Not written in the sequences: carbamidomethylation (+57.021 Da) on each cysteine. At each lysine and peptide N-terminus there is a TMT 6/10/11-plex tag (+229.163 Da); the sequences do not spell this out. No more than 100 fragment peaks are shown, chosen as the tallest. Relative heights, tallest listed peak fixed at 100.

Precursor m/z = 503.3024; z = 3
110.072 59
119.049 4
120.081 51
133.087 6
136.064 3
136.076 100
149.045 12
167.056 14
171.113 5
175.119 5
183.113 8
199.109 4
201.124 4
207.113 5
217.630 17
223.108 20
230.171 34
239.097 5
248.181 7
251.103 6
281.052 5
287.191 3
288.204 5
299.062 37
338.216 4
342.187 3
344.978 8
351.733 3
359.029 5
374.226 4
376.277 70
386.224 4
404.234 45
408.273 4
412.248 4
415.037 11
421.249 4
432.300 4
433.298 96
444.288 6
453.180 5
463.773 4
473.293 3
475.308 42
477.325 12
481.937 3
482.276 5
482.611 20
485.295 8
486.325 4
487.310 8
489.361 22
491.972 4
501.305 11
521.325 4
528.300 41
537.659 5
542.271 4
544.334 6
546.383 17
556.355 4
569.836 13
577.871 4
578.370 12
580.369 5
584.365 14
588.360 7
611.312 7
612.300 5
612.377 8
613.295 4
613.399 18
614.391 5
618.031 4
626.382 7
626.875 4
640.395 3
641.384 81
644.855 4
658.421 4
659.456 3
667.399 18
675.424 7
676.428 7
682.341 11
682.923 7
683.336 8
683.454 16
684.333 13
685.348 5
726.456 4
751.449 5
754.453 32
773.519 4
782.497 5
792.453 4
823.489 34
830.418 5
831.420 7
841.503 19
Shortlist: {"GPSGLLSYAGK": "99%"}
Modifications: only the fixed ones | Chemical formula: C63[13C]8H116N14[15N]2O19 | Calculated monoisotopic mass: 1506.8812 Da | Precursor error: +2.8 ppm | Matched intensity: 40% | Cleavages seen: 6 of 10 | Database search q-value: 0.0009 | Source protein: NADH-cytochrome b5 reductase 1 (Cyb5r1, Q5EB81) | Species: Rattus norvegicus | Neutral mass: 1506.885 Da | Residues the ladder does not order: P2-G4, L6-S7, Y8-A9
Interpreted peaks: imm Y = 136.076, whole tag = 230.171, b1 = 287.191, y1 = 376.277, y2 = 433.298, y3-18 = 486.325, y3-17 = 487.310, b4 = 528.300, b5 = 641.384, y4 = 667.399, parent^2 = 754.453, b7-18 = 823.489, b7 = 841.503

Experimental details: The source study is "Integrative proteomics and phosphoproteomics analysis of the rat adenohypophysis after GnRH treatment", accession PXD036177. Derived from Rattus norvegicus. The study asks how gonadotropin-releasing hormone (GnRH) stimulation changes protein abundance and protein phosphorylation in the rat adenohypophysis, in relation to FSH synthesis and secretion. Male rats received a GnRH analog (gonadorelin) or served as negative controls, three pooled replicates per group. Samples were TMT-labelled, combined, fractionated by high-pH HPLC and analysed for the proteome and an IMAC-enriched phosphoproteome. Sample conditions: material: adenohypophysis; multiplexed conditions: negative control and GnRH (gonadorelin) treated. The protease here was trypsin. Fragmentation by HCD; spectra measured on Q Exactive HF.